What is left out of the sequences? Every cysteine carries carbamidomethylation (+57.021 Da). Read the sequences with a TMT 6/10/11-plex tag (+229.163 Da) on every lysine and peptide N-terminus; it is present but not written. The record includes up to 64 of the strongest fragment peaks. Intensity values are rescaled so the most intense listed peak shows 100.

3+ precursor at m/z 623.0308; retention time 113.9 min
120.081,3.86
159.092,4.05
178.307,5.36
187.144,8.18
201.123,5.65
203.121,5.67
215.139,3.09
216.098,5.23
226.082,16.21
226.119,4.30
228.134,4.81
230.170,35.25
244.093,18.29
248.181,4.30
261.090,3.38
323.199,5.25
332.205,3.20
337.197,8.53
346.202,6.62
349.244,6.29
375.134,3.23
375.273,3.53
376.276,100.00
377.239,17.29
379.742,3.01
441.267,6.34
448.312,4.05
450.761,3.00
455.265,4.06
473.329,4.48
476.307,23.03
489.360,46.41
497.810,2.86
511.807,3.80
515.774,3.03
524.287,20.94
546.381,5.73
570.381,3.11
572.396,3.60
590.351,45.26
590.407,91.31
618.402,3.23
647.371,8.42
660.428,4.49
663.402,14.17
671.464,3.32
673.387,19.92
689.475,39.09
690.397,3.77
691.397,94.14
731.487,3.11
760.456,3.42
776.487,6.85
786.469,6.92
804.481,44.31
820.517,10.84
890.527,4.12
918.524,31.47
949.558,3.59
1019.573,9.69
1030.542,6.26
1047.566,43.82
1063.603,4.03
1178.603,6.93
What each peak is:
376.276 → y1+ +K
489.360 → y2+ +I
590.407 → y3+ +T
689.475 → y4+ +V
820.517 → y5+ +M
949.558 → y6+ +E
1063.603 → y7+ +N
377.239 → b1+ +F
476.307 → b2+ +V
590.351 → b3+ +N
691.397 → b4+ +T
804.481 → b5+ +L
918.524 → b6+ +N
1047.566 → b7+ +E
1178.603 → b8+ +M
572.396 → y3-H2O+
671.464 → y4-H2O+
673.387 → b4-H2O+
786.469 → b5-H2O+
1030.542 → b7-NH3+
349.244 → a1+
448.312 → a2+
663.402 → a4+
776.487 → a5+
890.527 → a6+
1019.573 → a7+
187.144 → int. TL-CO
201.123 → int. VT
215.139 → int. TL
216.098 → int. NT
226.082 → int. NE-H2O
228.134 → int. LN
244.093 → int. NE
261.090 → int. EM
375.134 → int. NEM
120.081 → immonium F
230.170 → tag ion
Hits:
- FVNTLNEMVTIK, probability 0.99
Mods: only the fixed ones | Molecular formula: C79[13C]8H145N17[15N]2O23S | Calculated monoisotopic mass: 1866.0691 Da | Mass error: +0.8 ppm | Intensity explained: 85% | Bond coverage: 11 of 11 | Observed mass: 1866.071 Da | Residues the ladder does not order: none

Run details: Source species: Mus musculus. Sample conditions: material: jejunal tissue. The proteins were cleaved with trypsin. These are HCD spectra acquired on Orbitrap Fusion Lumos.